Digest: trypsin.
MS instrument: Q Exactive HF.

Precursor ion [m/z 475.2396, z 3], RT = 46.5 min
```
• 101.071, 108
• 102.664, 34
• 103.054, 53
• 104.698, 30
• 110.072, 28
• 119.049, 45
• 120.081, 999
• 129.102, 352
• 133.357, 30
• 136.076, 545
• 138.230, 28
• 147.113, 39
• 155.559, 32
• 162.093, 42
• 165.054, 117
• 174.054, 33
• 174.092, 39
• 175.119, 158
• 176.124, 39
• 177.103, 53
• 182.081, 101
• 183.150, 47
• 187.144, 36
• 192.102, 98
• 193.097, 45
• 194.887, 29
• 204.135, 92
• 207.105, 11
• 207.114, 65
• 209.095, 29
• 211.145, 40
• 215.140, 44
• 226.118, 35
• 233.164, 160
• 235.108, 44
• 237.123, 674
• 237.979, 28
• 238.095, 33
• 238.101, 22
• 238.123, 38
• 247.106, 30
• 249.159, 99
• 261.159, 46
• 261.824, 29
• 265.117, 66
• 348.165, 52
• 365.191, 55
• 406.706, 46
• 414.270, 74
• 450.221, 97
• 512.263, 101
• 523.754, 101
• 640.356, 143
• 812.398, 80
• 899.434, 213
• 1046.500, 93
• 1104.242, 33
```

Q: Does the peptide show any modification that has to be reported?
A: Yep: oxidation to kynurenine on W10.

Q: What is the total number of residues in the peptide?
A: 11 residues.

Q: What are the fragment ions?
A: imm(F) 120.081; imm(Y) 136.076; y1 175.119; y1 isotope 176.124; internal FS-CO 207.114; internal IF-CO 233.164; internal FS 235.108; a2 237.123; b2-H2O 247.106; internal IF 261.159; b2 265.117; y2-NH3 348.165; y2 365.191; y6++ 406.706; y7++ 450.221; y3 512.263; y8++ 523.754; y4 640.356; y6 812.398; y7 899.434; y8 1046.500

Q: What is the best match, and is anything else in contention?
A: TYIFSGDKFW(kyn)R
How sure: 0.90